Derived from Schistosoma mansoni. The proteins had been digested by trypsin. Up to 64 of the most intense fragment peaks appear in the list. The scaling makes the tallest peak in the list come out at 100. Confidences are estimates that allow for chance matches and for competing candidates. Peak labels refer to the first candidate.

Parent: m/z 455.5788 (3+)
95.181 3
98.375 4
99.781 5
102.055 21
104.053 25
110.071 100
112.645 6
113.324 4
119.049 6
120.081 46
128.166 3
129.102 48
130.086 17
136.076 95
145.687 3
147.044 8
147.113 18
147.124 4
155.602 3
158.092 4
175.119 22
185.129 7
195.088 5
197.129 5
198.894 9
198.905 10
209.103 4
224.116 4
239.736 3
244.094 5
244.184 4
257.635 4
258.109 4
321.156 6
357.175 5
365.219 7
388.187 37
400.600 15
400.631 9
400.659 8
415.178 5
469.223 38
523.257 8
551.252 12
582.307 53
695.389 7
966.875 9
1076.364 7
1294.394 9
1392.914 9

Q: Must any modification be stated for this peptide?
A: None to report.

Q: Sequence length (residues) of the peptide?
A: It has 11 residues.

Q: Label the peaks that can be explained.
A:
102.055,immonium E
104.053,immonium M
136.076,immonium Y
158.092,y1-NH3
175.119,y1
185.129,b2
321.156,y2-NH3
357.175,int. LDQ
469.223,y3
582.307,y4
695.389,y5

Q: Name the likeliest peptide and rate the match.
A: IALDQEILMYR
ID confidence: 99%
Competing matches: none

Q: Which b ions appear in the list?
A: b2.

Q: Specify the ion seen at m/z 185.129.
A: The ion at m/z 185.129 is b2, corresponding to the first 2 residues (IA), charge 1+.

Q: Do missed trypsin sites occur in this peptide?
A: Missed sites: 0.